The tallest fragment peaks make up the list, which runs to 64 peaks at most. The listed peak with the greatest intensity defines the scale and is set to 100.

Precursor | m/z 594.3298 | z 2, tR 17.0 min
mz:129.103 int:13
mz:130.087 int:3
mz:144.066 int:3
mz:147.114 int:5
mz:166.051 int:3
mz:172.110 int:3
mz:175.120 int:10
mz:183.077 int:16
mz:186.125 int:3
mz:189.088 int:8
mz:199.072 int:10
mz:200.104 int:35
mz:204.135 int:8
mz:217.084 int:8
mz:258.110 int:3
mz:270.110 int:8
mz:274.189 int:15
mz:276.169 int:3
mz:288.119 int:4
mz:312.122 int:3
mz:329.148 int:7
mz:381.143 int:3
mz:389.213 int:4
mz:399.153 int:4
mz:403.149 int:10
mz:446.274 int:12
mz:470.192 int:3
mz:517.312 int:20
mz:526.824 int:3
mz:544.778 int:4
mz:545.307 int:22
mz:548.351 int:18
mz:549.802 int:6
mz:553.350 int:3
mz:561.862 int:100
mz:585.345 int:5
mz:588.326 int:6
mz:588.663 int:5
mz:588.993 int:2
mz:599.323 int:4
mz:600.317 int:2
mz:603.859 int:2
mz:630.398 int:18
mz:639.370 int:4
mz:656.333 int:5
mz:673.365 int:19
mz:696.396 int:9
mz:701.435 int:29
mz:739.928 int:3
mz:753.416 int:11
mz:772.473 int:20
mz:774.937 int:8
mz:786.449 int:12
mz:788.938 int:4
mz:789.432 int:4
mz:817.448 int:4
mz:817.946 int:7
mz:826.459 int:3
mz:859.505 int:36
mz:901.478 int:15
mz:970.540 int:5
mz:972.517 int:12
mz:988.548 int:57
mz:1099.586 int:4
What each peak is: 175.120: y_1 | 276.169: y_2 | 446.274: y_4 | 517.312: y_5 | 630.398: y_6 | 701.435: y_7 | 772.473: y_8 | 859.505: y_9 | 988.548: y_10 | 200.104: b_2 | 329.148: b_3 | 970.540: y_10-H2O | 1099.586: y_11-NH3 | 549.802: y_11-H2O++ | 183.077: b_2-NH3 | 312.122: b_3-NH3 | 399.153: b_4-NH3 | 470.192: b_5-NH3 | 172.110: a_2 | 258.110: int. QE
Call: AQESAALAGITR, 99%
Formula: C49H86N16O18
Monoisotopic mass: 1186.6306 Da
Bonds covered: 9 of 11
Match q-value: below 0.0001
Taxon: Acididesulfobacillus acetoxydans
Precursor neutral mass: 1186.645 Da
Probable co-eluting peptide: DTADLQGVDVR (2+), giving 217.084: b_2 | 274.189: y_2 | 288.119: b_3 | 403.149: b_4 | 545.307: y_5 | 673.365: y_6 | 786.449: y_7 | 901.478: y_8 | 972.517: y_9

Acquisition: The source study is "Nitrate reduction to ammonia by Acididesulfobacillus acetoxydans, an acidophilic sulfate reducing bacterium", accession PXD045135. Taxon: Acididesulfobacillus acetoxydans. Recorded for this sample: strain: DSM 29876; material: cells; medium: anoxic basal medium with glycerol and yeast extract; time: mid-exponential phase; treatment: sulfate as electron acceptor (20 mM sulfate). Protein cleavage by trypsin. The instrument in this experiment was Orbitrap Exploris 480; ions were fragmented by HCD.